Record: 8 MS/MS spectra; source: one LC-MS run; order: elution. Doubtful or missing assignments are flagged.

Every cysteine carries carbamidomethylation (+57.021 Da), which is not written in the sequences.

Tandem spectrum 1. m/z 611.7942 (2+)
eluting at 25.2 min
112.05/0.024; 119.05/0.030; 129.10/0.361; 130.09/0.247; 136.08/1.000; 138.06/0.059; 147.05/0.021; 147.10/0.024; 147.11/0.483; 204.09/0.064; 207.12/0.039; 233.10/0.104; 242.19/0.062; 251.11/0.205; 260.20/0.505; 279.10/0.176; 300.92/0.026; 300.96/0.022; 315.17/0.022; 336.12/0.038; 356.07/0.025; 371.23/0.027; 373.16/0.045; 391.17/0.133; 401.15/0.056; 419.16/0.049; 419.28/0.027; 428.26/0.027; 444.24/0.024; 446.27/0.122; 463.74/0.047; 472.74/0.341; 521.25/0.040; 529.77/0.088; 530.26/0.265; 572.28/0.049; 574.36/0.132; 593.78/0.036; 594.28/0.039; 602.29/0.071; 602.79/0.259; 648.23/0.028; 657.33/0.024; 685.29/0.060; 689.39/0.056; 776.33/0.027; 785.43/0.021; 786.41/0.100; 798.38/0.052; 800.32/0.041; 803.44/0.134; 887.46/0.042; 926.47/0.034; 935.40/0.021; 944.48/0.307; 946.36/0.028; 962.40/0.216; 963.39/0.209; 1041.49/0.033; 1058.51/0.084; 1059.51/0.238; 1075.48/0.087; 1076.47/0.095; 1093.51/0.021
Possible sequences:
1. YDGTN[Ammonia-loss]DKGELK - 0.50
2. YDGTN[Ammonia-loss]DKGEIK - 0.20
3. anything else - 0.30
Precursor neutral mass: 1221.574 Da
Assigned peaks (best match):
* 147.11 = y(1)
* 260.20 = y(2)
* 446.27 = y(4)
* 574.36 = y(5)
* 689.39 = y(6)
* 786.41 = y(7)
* 887.46 = y(8)
* 444.24 = y(8)^2
* 944.48 = y(9)
* 472.74 = y(9)^2
* 1059.51 = y(10)
* 530.26 = y(10)^2
* 279.10 = b(2)
* 336.12 = b(3)
* 963.39 = b(9)
* 1076.47 = b(10)
* 129.10 = y(1)-H2O
* 130.09 = y(1)-NH3
* 242.19 = y(2)-H2O
* 371.23 = y(3)-H2O
* 428.26 = y(4)-H2O
* 926.47 = y(9)-H2O
* 463.74 = y(9)-H2O^2
* 1041.49 = y(10)-H2O
* 521.25 = y(10)-H2O^2
* 419.16 = b(4)-H2O
* 946.36 = b(9)-NH3
* 251.11 = a(2)
* 602.79 = parent-H2O^2
* 315.17 = int KGE
* 136.08 = imm(Y)

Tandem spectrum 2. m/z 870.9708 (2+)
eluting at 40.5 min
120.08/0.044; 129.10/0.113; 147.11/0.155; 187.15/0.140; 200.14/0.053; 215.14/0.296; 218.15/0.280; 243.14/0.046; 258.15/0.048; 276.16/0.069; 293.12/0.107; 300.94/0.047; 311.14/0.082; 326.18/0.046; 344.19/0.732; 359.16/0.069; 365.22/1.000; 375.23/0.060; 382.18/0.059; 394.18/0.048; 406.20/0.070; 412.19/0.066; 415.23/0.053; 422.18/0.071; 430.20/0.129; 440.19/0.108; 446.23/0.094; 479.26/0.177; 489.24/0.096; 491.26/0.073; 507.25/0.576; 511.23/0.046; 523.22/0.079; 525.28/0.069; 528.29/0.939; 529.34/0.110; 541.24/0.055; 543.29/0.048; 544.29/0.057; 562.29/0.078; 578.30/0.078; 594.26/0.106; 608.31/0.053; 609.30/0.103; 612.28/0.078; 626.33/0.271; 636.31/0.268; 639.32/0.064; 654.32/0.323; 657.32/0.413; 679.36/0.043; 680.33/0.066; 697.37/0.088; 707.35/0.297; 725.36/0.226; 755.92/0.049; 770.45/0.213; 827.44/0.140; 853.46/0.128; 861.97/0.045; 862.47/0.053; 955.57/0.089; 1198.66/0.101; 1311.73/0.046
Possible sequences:
1. TEQALNEGKPANIVEK - 0.99
Backbone bonds with an ion: 10 of 15
Precursor neutral mass: 1739.927 Da
Residues the ladder does not order: T1-E2, G8-K9, P10-I13
Assigned peaks:
* 147.11 = y(1)
* 276.16 = y(2)
* 375.23 = y(3)
* 770.45 = y(7)
* 955.57 = y(9)
* 1198.66 = y(11)
* 1311.73 = y(12)
* 755.92 = y(14)^2
* 359.16 = b(3)
* 430.20 = b(4)
* 543.29 = b(5)
* 657.32 = b(6)
* 129.10 = y(1)-H2O
* 258.15 = y(2)-H2O
* 412.19 = b(4)-H2O
* 525.28 = b(5)-H2O
* 639.32 = b(6)-H2O
* 861.97 = parent-H2O^2
* 862.47 = parent-NH3^2

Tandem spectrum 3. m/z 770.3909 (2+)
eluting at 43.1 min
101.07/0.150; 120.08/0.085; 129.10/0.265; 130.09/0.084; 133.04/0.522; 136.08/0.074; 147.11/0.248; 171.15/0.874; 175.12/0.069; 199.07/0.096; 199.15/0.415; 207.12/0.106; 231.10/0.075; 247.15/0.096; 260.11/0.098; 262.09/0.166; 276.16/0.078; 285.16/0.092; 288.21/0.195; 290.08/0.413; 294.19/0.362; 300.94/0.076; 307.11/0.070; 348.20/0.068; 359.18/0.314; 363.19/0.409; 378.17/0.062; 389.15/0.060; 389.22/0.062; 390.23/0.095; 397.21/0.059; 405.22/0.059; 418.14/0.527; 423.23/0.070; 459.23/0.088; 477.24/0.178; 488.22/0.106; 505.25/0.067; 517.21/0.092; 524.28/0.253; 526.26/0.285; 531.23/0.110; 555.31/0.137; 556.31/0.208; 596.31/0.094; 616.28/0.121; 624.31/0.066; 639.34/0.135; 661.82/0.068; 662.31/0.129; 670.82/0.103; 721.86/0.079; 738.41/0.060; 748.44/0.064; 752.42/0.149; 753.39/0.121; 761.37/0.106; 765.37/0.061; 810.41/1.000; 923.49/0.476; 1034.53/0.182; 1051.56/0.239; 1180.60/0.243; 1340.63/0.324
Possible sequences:
1. VVCEQIGNLYSEK at M+1 - 0.99
Backbone bonds with an ion: 11 of 12
Source protein: UDP-N-acetylglucosamine 4-epimerase (CKN69_01945, A0A2R7ZYY4)
Species: Carnobacterium divergens
Precursor neutral mass: 1538.767 Da (M+1 peak)
Residues the ladder does not order: none
Assigned peaks:
* 147.11 = y(1)
* 276.16 = y(2)
* 363.19 = y(3)
* 526.26 = y(4)
* 639.34 = y(5)
* 753.39 = y(6)
* 810.41 = y(7)
* 923.49 = y(8)
* 1051.56 = y(9)
* 1180.60 = y(10)
* 1340.63 = y(11)
* 670.82 = y(11)^2
* 199.15 = b(2)
* 359.18 = b(3)
* 488.22 = b(4)
* 616.28 = b(5)
* 129.10 = y(1)-H2O
* 130.09 = y(1)-NH3
* 1034.53 = y(9)-NH3
* 661.82 = y(11)-H2O^2
* 662.31 = y(11)-NH3^2
* 171.15 = a(2)
* 761.37 = parent-NH3^2
* 260.11 = int VC
* 262.09 = int CE-CO
* 285.16 = int IGN
* 290.08 = int CE
* 389.15 = int VCE
* 418.14 = int CEQ
* 531.23 = int CEQI
* 101.07 = imm(Q)
* 133.04 = imm(C(cam))
* 136.08 = imm(Y)

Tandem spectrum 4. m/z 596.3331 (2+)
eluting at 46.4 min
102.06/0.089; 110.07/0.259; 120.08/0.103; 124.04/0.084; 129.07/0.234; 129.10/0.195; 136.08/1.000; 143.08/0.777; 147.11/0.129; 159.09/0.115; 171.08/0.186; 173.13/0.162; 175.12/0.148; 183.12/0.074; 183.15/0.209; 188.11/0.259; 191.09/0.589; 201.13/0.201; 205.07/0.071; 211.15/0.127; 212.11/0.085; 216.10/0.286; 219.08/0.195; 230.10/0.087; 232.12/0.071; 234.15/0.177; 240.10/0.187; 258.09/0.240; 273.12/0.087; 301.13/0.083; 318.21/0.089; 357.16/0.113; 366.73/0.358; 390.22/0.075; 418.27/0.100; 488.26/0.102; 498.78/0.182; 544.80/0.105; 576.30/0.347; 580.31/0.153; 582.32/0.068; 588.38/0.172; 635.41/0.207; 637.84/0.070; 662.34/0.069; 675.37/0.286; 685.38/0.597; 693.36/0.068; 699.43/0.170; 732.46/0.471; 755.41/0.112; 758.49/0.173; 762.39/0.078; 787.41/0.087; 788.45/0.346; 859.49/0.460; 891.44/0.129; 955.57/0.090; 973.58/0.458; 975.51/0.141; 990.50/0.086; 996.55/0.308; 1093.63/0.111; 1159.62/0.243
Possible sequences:
1. SMGGTGLGLAISK - 0.90
2. AM[Oxidation]GGTGLGLAISK - 0.05
Backbone bonds with an ion: 6 of 12
Precursor neutral mass: 1190.652 Da
Residues the ladder does not order: S1-M2, G3-T5, G6-L7, G8-L9, A10-I11
Assigned peaks (best match):
* 147.11 = y(1)
* 234.15 = y(2)
* 418.27 = y(4)
* 588.38 = y(6)
* 758.49 = y(8)
* 973.58 = y(11)
* 219.08 = b(2)
* 129.10 = y(1)-H2O
* 955.57 = y(11)-H2O
* 258.09 = b(3)-H2O
* 191.09 = a(2)

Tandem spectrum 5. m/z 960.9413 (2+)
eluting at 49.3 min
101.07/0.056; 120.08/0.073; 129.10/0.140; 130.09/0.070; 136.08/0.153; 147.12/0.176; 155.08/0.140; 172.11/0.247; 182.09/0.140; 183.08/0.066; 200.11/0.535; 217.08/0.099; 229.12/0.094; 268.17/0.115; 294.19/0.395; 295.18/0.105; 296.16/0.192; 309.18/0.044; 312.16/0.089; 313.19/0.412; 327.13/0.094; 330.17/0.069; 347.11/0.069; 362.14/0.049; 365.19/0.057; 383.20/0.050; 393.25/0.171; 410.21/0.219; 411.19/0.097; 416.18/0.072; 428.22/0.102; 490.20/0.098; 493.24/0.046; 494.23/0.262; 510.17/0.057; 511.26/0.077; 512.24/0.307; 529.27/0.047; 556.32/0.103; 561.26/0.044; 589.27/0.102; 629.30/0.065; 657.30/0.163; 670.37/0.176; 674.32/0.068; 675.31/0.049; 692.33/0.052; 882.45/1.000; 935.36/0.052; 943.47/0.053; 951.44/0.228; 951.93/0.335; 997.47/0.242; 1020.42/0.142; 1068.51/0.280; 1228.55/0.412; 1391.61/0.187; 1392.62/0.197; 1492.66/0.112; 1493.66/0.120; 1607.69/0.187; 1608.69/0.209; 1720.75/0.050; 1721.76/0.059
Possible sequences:
1. QAIDTYCADPDNYVFK at M+1 - 0.99
Backbone bonds with an ion: 13 of 15
Precursor neutral mass: 1919.868 Da (M+1 peak)
Residues the ladder does not order: Q1-A2, P10-D11
Assigned peaks:
* 147.12 = y(1)
* 294.19 = y(2)
* 393.25 = y(3)
* 556.32 = y(4)
* 670.37 = y(5)
* 882.45 = y(7)
* 997.47 = y(8)
* 1068.51 = y(9)
* 1228.55 = y(10)
* 1391.61 = y(11)
* 1492.66 = y(12)
* 1607.69 = y(13)
* 200.11 = b(2)
* 313.19 = b(3)
* 428.22 = b(4)
* 529.27 = b(5)
* 692.33 = b(6)
* 129.10 = y(1)-H2O
* 130.09 = y(1)-NH3
* 182.09 = b(2)-H2O
* 183.08 = b(2)-NH3
* 295.18 = b(3)-H2O
* 296.16 = b(3)-NH3
* 410.21 = b(4)-H2O
* 411.19 = b(4)-NH3
* 511.26 = b(5)-H2O
* 512.24 = b(5)-NH3
* 674.32 = b(6)-H2O
* 675.31 = b(6)-NH3
* 1020.42 = b(9)-H2O
* 1608.69 = b(14)-H2O
* 101.07 = a(1)
* 172.11 = a(2)
* 951.44 = parent-H2O^2
* 951.93 = parent-NH3^2
* 217.08 = int DT
* 229.12 = int ID
* 312.16 = int IDT-H2O
* 327.13 = int PDN
* 330.17 = int IDT
* 347.11 = int CAD
* 490.20 = int PDNY
* 589.27 = int PDNYV
* 120.08 = imm(F)
* 136.08 = imm(Y)
* 1392.62 = y(11) M+1
* 1493.66 = y(12) M+1

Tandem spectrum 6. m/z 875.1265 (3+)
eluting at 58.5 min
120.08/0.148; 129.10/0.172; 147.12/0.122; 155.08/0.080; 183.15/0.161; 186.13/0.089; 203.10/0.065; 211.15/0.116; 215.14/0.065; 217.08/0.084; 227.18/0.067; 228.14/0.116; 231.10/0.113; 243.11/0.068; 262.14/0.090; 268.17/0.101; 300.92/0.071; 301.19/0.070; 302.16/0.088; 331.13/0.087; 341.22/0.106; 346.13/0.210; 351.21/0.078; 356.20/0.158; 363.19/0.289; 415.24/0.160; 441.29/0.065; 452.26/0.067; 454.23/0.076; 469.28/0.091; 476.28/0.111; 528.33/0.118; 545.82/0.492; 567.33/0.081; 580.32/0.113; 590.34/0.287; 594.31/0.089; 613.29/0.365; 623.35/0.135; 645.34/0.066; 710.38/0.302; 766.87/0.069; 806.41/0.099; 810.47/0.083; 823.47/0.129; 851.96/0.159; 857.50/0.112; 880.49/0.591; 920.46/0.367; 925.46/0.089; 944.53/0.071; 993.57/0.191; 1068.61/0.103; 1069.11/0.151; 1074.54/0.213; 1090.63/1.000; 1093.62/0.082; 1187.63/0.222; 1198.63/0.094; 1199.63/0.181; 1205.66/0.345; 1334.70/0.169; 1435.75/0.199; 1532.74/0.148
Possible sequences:
1. GKGTFVSENPGLTEDPLGLSFITDK at M+1 - 0.99
Backbone bonds with an ion: 18 of 24
Precursor neutral mass: 2622.358 Da (M+1 peak)
Residues the ladder does not order: G1-K2, G3-V6, S7-E8, P10-G11
Assigned peaks:
* 147.12 = y(1)
* 262.14 = y(2)
* 363.19 = y(3)
* 476.28 = y(4)
* 623.35 = y(5)
* 710.38 = y(6)
* 823.47 = y(7)
* 880.49 = y(8)
* 993.57 = y(9)
* 1090.63 = y(10)
* 545.82 = y(10)^2
* 1205.66 = y(11)
* 1334.70 = y(12)
* 1435.75 = y(13)
* 851.96 = y(16)^2
* 186.13 = b(2)
* 590.34 = b(6)
* 806.41 = b(8)
* 920.46 = b(9)
* 1074.54 = b(11)
* 1187.63 = b(12)
* 594.31 = b(12)^2
* 1532.74 = b(15)
* 766.87 = b(15)^2
* 129.10 = y(1)-H2O
* 155.08 = int PG
* 183.15 = int PL-CO
* 203.10 = int TE-CO
* 211.15 = int PL
* 215.14 = int LT
* 217.08 = int SE
* 231.10 = int TE
* 268.17 = int PGL
* 331.13 = int SEN
* 346.13 = int TED
* 613.29 = int PGLTED
* 120.08 = imm(F)

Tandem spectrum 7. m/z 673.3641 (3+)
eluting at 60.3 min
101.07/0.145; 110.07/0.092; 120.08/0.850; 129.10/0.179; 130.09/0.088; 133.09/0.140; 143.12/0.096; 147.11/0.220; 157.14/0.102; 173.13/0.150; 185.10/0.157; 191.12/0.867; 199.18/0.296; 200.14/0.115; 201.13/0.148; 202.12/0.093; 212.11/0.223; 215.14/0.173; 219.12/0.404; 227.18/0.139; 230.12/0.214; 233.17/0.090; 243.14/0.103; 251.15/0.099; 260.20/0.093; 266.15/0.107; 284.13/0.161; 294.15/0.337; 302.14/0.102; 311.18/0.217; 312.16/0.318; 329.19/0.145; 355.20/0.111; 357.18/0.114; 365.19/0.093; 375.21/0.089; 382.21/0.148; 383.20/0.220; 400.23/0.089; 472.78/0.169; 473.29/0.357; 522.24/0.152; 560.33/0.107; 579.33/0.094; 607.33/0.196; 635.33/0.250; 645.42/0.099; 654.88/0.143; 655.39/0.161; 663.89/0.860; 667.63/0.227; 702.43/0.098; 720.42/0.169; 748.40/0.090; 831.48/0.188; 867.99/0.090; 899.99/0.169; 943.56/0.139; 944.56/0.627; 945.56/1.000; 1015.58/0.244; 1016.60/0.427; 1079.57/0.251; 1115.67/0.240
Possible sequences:
1. AFLENLHLPSFIINNM[Oxidation]K at M+1 - 0.75
2. AFLEN[Deamidated]LHLPSFIINNM[Oxidation]K - 0.05
3. anything else - 0.20
Precursor neutral mass: 2017.070 Da (M+1 peak)
Assigned peaks (best match):
* 147.11 = y(1)
* 294.15 = y(2)
* 522.24 = y(4)
* 635.33 = y(5)
* 748.40 = y(6)
* 1079.57 = y(9)
* 899.99 = y(15)^2
* 219.12 = b(2)
* 129.10 = y(1)-H2O
* 130.09 = y(1)-NH3
* 867.99 = y(15)-CH4SO^2
* 191.12 = a(2)
* 357.18 = int LEN
* 110.07 = imm(H)
* 120.08 = imm(F)

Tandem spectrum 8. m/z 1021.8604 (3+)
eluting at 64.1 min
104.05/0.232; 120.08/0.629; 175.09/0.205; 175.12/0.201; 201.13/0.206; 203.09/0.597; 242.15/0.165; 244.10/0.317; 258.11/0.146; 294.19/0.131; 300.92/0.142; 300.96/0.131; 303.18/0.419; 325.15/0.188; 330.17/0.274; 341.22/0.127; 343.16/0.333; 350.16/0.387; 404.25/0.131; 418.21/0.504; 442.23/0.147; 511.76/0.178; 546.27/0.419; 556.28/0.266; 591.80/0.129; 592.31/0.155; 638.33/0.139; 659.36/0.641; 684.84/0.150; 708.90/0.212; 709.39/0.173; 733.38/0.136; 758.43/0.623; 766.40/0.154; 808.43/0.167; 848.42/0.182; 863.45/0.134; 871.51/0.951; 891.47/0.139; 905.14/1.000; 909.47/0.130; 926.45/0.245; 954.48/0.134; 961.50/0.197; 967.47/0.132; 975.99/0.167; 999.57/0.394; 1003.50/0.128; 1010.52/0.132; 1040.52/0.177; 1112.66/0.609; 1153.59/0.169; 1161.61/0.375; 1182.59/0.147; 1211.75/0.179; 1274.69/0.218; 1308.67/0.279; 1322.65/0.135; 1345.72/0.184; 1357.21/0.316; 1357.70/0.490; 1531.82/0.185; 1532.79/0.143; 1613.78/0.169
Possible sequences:
1. MAFPPVTQDAVTMAAN[Deamidated]AALSLLDDVDKEK at M+1 - 0.85
2. anything else - 0.15
Backbone bonds with an ion: 12 of 28
Source protein: Hydroxymethylglutaryl-CoA synthase (CKN69_05820, A0A2R8A2H4)
Species: Carnobacterium divergens
Precursor neutral mass: 3062.559 Da (M+1 peak)
Residues the ladder does not order: M1-A2, P5-A15, S20-L21, D24-D26, K27-K29
Assigned peaks:
* 404.25 = y(3)
* 733.38 = y(6)
* 848.42 = y(7)
* 961.50 = y(8)
* 1161.61 = y(10)
* 1274.69 = y(11)
* 1345.72 = y(12)
* 708.90 = y(13)^2
* 1531.82 = y(14)
* 766.40 = y(14)^2
* 1308.67 = y(25)^2
* 1357.21 = y(26)^2
* 203.09 = b(2)
* 350.16 = b(3)
* 1040.52 = b(10)-H2O
* 175.09 = a(2)
* 258.11 = int AAN[Deamidated]
* 294.19 = int PPV
* 104.05 = imm(M)
* 120.08 = imm(F)

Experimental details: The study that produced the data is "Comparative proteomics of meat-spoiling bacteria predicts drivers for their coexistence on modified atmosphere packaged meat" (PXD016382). Experimental condition: material: bacterial cells; medium: meat simulation medium; time: exponential growth phase. Enzyme: trypsin. Peptides were fragmented with HCD and the spectra were recorded on Q Exactive HF-X.